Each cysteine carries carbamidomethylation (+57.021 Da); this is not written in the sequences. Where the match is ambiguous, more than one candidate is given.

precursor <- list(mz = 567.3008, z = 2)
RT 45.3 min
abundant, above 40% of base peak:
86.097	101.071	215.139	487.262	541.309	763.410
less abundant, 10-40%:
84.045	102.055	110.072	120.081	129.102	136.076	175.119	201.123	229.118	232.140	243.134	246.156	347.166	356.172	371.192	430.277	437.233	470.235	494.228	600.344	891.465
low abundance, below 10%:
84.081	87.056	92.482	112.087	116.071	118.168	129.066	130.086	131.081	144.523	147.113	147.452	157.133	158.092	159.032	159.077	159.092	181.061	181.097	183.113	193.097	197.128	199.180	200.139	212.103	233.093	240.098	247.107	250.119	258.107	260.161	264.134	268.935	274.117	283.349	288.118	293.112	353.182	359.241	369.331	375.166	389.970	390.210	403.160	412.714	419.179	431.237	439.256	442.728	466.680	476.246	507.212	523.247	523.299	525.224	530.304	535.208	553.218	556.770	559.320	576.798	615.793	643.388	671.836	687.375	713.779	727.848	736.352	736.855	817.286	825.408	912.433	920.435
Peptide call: LEQYLPNTR
Assignment confidence: secure
Modifications: none; Theoretical neutral mass: 1132.5877 Da; Share of listed intensity explained: 52%; Bond coverage: 6 of 8; Measured neutral mass: 1132.587 Da
Matched peaks:
m/z 84.045: immonium E-H2O
m/z 86.097: immonium L/I
m/z 87.056: immonium N
m/z 101.071: immonium Q
m/z 102.055: immonium E
m/z 112.087: immonium R-NH3
m/z 136.076: immonium Y
m/z 158.092: y1-NH3
m/z 175.119: y1
m/z 212.103: PN internal
m/z 215.139: a2
m/z 240.098: EQ-H2O internal
m/z 243.134: b2
m/z 258.107: EQ internal
m/z 353.182: b3-H2O
m/z 371.192: b3
m/z 390.210: y3
m/z 437.233: y7-H2O 2+
m/z 470.235: y4-NH3
m/z 487.262: y4
m/z 600.344: y5
m/z 763.410: y6
m/z 891.465: y7

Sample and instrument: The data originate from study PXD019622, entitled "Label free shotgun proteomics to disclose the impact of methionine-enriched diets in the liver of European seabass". The sample was obtained from Dicentrarchus labrax. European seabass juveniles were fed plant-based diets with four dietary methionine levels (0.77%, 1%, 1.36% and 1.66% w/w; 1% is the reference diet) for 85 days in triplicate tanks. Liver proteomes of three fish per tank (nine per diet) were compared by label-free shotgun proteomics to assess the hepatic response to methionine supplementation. For digestion, trypsin was used. Measured on Q Exactive.